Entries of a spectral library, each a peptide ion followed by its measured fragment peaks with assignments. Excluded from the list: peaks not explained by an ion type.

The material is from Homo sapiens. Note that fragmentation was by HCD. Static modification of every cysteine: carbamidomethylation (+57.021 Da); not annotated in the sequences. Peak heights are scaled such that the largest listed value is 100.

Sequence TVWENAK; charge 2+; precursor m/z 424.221
	(129.103, 13) "y1-H2O"
	(130.087, 2) "y1-NH3"
	(147.114, 4) "y1"
	(159.092, 13) "immonium W"
	(173.129, 100) "a2"
	(201.124, 14) "b2"
	(218.151, 4) "y2"
	(315.134, 1) "int ENA"
	(315.168, 2) "y3-NH3"
	(315.648, 5) "y5-NH3 2+"
	(316.131, 5) "int WE"
	(324.163, 1) "y5 2+"
	(332.194, 20) "y3"
	(430.174, 7) "int WEN"
	(443.230, 4) "y4-H2O"
	(461.238, 11) "y4"
	(501.211, 5) "int WENA"
	(612.287, 1) "b5-H2O"
	(630.293, 5) "b5"
	(647.317, 75) "y5"
	(746.392, 2) "y6"
Est. probability: 99%

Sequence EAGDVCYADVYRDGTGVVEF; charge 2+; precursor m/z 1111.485
	(183.076, 17) "b2-H2O"
	(201.087, 16) "b2"
	(201.124, 27) "int VE-CO"
	(229.117, 91) "int VE"
	(272.126, 11) "int GDV"
	(277.118, 76) "y2-H2O"
	(315.166, 14) "int GTGV"
	(343.160, 19) "int AGDV"
	(355.124, 89) "b4-H2O"
	(373.134, 46) "b4"
	(444.209, 28) "a5"
	(454.192, 54) "b5-H2O"
	(472.204, 59) "b5"
	(510.165, 15) "int CYAD"
	(856.345, 15) "b16-H2O 2+"
	(865.361, 19) "b16 2+"
	(979.491, 26) "y9"
	(1142.538, 92) "y10"
	(1241.611, 49) "y11"
	(1356.639, 100) "y12"
	(1427.670, 96) "y13"
	(1590.757, 95) "y14"
	(1733.755, 23) "y15-NH3"
	(1750.756, 90) "y15"
	(1828.773, 24) "b17"
Est. probability: 99%